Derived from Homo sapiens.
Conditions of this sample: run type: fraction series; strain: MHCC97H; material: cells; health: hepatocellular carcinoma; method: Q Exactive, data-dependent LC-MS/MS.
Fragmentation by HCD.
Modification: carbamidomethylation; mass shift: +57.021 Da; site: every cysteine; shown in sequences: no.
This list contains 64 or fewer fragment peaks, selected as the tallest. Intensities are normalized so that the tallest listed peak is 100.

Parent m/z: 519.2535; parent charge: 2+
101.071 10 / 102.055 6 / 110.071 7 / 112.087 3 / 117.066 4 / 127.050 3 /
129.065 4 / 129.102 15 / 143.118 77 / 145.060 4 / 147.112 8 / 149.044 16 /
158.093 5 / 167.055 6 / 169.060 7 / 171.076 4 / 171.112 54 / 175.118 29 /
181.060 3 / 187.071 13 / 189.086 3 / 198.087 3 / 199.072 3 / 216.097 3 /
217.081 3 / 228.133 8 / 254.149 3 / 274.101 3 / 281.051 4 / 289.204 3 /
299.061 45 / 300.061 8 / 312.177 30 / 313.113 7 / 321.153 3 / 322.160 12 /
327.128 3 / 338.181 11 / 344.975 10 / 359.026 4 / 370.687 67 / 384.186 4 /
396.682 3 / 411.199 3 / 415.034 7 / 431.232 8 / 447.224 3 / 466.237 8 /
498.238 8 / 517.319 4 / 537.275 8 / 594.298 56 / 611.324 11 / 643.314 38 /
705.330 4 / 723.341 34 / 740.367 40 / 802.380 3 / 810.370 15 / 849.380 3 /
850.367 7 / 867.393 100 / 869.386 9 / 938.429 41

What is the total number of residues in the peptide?
10 amino acid residues.

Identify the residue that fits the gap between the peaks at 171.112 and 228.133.
With a residue mass of 57.021, glycine (G) matches the gap of 57.021.

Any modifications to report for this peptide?
Negative.

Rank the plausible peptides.
VAGSEGAQYR (firm)

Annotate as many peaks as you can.
y8: 867.393
a2: 143.118
y5: 594.298
b2: 171.112
y9: 938.429
y6: 723.341
y1: 175.118
y7: 810.370
int. EG: 187.071
y2: 338.181
imm(Q): 101.071
y3: 466.237
b3: 228.133
y4: 537.275
int. EG-H2O: 169.060
y8-NH3: 850.367
imm(E): 102.055
y1-NH3: 158.093
int. AG: 129.065
y6-H2O: 705.330
int. GS: 145.060
int. GS-CO: 117.066
int. SE-CO: 189.086
int. AGS: 216.097
imm(R-NH3): 112.087
int. SE: 217.081
int. AGS-H2O: 198.087
int. GSE: 274.101
y8-H2O: 849.380
int. GS-H2O: 127.050
int. SE-H2O: 199.072
y2-NH3: 321.153
y7-H2O++: 396.682

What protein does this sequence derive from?
Testin (TES, Q9UGI8), residues 137 to 146.

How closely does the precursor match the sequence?
Theoretical m/z = 519.2542, thus error = -1.3 ppm.